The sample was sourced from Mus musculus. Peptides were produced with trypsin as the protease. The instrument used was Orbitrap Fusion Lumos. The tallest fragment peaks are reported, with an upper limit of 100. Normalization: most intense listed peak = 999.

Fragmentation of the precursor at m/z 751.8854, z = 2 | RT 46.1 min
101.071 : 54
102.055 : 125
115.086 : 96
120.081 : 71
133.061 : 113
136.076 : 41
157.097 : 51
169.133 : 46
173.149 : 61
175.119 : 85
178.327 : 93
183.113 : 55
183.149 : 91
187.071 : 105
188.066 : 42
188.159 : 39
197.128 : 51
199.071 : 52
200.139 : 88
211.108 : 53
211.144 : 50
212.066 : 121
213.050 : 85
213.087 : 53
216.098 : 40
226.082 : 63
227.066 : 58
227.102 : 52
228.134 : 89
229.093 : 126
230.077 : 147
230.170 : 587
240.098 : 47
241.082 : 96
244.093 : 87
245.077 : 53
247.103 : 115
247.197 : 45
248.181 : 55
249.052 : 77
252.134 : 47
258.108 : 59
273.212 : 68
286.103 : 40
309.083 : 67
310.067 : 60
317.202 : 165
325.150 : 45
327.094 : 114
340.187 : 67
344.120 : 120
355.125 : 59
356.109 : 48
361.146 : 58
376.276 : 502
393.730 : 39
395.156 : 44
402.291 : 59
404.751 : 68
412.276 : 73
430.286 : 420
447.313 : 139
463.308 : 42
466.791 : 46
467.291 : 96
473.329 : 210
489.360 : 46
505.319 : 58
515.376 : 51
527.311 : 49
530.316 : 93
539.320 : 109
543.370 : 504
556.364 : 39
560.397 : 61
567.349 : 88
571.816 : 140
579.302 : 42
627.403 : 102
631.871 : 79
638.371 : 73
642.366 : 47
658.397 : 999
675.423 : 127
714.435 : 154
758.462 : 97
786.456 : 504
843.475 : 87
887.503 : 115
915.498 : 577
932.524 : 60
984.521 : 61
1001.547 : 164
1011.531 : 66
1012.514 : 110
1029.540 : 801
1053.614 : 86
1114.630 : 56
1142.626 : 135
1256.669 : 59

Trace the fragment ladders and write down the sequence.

The precursor, m/z 751.8854 with charge state 2+, has neutral mass 1501.756 Da.

Starting from water plus a proton (19.018), the y series reads from the C-terminus:
y1 133.061: +114.043 = N
y2 247.103: +114.042 = N
y3 361.146: +114.043 = N
MH+ - last y ion: 1141.62 = an unresolved gap

Here is the b series, read from the N-terminus and starting from a proton (1.007):
b1 317.202: +316.195 = S with the terminal +229.16
b2 430.286: +113.084 = L/I
b3 543.370: +113.084 = L/I
b4 658.397: +115.027 = D
b5 786.456: +128.059 = Q
b6 915.498: +129.042 = E
b7 1029.540: +114.042 = N
b8 1142.626: +113.086 = L/I
b9 1256.669: +114.043 = N
MH+ less water exceeds the last b ion by 228.08, corresponding to perhaps M + P, or N + N (order unknown)

The match is the peptide (+229.16)-SLLDQENLNNN. Its calculated mass is 1501.758 Da. Note that the steps do not separate L from I.

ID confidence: 0.99
Annotation:
* 101.071 = immonium Q
* 102.055 = immonium E
* 133.061 = y1
* 200.139 = internal-NL-CO
* 216.098 = internal-DQ-CO
* 228.134 = internal-NL
* 229.093 = y2-H2O
* 230.077 = y2-NH3
* 230.170 = intact tag
* 240.098 = internal-QE-H2O
* 244.093 = internal-DQ
* 247.103 = y2
* 258.108 = internal-QE
* 317.202 = b1
* 344.120 = y3-NH3
* 361.146 = y3
* 402.291 = a2
* 412.276 = b2-H2O
* 430.286 = b2
* 515.376 = a3
* 543.370 = b3
* 658.397 = b4
* 758.462 = a5
* 786.456 = b5
* 887.503 = a6
* 915.498 = b6
* 1001.547 = a7
* 1011.531 = b7-H2O
* 1012.514 = b7-NH3
* 1029.540 = b7
* 1114.630 = a8
* 1142.626 = b8
* 1256.669 = b9